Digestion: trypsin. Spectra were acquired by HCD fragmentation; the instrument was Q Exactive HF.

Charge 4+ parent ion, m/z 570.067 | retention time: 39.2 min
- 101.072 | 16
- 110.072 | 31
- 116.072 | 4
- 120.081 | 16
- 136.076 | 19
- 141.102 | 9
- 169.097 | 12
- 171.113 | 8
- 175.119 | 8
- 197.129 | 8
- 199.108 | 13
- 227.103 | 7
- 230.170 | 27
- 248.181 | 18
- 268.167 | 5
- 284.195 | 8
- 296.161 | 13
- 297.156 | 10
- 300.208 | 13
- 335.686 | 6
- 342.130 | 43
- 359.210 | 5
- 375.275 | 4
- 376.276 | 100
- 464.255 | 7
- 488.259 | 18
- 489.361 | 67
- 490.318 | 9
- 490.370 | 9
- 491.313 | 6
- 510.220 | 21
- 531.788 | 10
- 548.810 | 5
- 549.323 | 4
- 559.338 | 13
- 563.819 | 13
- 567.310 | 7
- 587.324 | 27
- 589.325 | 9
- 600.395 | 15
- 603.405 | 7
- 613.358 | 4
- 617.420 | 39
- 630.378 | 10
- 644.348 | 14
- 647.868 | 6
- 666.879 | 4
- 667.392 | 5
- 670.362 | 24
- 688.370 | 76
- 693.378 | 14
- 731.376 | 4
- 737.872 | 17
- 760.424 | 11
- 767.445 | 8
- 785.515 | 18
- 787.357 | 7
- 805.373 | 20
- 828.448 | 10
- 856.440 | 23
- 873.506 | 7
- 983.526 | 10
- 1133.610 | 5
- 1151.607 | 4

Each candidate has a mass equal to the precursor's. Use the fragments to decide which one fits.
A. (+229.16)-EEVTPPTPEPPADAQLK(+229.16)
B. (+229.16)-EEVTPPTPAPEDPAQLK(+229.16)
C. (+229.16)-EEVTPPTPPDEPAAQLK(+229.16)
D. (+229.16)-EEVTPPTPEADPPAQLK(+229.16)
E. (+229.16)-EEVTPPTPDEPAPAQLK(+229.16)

Answer: B
In terms of matched b and y ions, the counts are 9 for A, 12 for B, 9 for C, 10 for D and 10 for E.

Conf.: 99%
Identified fragments: 376.276 is y1 | 489.361 is y2 | 617.420 is y3 | 785.515 is y5 | 563.819 is y8 2+ | 647.868 is y10 2+ | 359.210 is b1 | 488.259 is b2 | 587.324 is b3 | 688.370 is b4 | 983.526 is b7 | 1151.607 is b9 | 600.395 is y3-NH3 | 670.362 is b4-H2O | 1133.610 is b9-H2O | 559.338 is a3 | 141.102 is int PA-CO | 169.097 is int PA | 171.113 is int TP-CO | 199.108 is int TP | 227.103 is int PE | 296.161 is int TPP | 297.156 is int PAQ | 342.130 is int PED | 464.255 is int PPTPA | 510.220 is int PAPED | 101.072 is Imm-Q | 230.170 is intact tag